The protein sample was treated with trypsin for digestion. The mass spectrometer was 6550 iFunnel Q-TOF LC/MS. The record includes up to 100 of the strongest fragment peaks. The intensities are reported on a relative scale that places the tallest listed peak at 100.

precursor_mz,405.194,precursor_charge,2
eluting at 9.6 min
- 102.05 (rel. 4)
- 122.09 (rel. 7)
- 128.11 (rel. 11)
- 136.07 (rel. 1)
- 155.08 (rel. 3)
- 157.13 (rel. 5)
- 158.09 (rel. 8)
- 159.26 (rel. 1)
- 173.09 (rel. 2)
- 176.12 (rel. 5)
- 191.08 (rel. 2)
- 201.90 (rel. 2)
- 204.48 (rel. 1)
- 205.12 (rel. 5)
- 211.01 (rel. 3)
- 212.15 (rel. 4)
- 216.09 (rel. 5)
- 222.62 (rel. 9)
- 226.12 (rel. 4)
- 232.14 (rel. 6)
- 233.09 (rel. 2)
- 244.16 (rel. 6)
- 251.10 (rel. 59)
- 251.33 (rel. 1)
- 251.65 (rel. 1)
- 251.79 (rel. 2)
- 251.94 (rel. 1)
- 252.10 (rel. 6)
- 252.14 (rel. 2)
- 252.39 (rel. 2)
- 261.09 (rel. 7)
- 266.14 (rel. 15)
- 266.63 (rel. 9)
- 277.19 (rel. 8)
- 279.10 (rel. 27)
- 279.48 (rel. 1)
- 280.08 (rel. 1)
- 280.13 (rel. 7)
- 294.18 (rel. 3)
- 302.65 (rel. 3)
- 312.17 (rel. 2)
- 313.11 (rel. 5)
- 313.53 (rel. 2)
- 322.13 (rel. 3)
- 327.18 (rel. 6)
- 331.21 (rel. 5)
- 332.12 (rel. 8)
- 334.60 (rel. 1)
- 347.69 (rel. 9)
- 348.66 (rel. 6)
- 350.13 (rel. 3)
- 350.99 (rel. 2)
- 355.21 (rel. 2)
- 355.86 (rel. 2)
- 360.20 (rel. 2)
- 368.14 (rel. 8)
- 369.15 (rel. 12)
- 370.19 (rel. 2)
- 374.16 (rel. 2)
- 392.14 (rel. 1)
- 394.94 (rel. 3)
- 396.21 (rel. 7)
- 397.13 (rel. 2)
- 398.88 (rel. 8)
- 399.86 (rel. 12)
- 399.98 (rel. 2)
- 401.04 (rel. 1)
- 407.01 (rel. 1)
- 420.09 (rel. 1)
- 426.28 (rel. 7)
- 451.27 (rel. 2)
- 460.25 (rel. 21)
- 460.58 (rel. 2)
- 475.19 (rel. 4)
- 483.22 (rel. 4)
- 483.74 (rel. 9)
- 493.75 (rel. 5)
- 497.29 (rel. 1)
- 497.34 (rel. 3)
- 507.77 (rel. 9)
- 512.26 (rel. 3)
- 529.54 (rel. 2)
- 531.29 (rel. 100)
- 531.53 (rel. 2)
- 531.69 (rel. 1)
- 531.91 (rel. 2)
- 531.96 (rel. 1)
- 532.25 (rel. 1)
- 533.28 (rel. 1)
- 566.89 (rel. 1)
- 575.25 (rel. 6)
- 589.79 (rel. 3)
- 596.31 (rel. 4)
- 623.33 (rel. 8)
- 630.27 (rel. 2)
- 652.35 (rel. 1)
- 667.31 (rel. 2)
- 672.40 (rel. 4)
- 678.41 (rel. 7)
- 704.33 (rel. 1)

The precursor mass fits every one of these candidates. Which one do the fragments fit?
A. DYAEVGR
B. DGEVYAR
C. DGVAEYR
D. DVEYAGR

Candidate A, DYAEVGR. b and y ions with a match: 7 for A, 0 for B, 0 for C and 1 for D.

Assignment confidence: 95%
Marked peaks:
immonium E	102.05
immonium Y	136.07
y(1)-17	158.09
y(2)	232.14
a(2)	251.10
b(2)-18	261.09
y(5)^2	266.14
b(2)	279.10
a(3)	322.13
y(3)	331.21
b(3)-18	332.12
b(3)	350.13
y(4)	460.25
y(5)	531.29